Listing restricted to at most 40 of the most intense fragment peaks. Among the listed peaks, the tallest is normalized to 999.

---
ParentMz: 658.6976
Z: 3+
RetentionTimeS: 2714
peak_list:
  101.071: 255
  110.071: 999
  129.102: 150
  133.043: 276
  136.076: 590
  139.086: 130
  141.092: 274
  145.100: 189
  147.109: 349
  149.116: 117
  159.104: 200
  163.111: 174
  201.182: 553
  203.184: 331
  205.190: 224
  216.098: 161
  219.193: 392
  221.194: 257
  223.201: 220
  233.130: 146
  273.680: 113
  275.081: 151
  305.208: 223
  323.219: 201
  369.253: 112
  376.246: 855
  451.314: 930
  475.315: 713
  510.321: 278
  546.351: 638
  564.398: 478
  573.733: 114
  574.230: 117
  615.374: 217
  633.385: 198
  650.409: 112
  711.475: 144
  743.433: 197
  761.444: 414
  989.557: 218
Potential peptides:
1) [+304.2054]-AVASQLDC[+57.0215]NFLK[+304.2054], 99%
Formula: C73[13C]14H144N22[15N]2O25S
Theoretical neutral mass: 1973.0866 Da
Error: -7.9 ppm
Bond coverage: 9 of 11
Protein's organism: Capra hircus
Precursor neutral mass: 1973.071 Da
Order taken from the database: L6-D7, C8-N9
Fragment assignments: 451.314 [y1], 564.398 [y2], 711.475 [y3], 376.246 [b1], 475.315 [b2], 546.351 [b3], 633.385 [b4], 761.444 [b5], 989.557 [b7], 615.374 [b4-18], 743.433 [b5-18], 216.098 [int(SQ)], 275.081 [int(C[+57.0215]N)], 101.071 [immonium Q], 133.043 [immonium C(cam)]

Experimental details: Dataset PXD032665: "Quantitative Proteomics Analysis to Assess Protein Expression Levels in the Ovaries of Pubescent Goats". Sample: Capra hircus. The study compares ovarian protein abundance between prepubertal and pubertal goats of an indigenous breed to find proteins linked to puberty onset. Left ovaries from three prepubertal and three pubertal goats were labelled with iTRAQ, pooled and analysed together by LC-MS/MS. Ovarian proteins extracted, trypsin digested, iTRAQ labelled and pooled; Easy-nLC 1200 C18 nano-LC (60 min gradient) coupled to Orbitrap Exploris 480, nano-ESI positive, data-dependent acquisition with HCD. Recorded for this sample: strain: Anhui white goat; material: ovary; itraq mix: prepubertal and pubertal ovaries. Digestion protease: trypsin.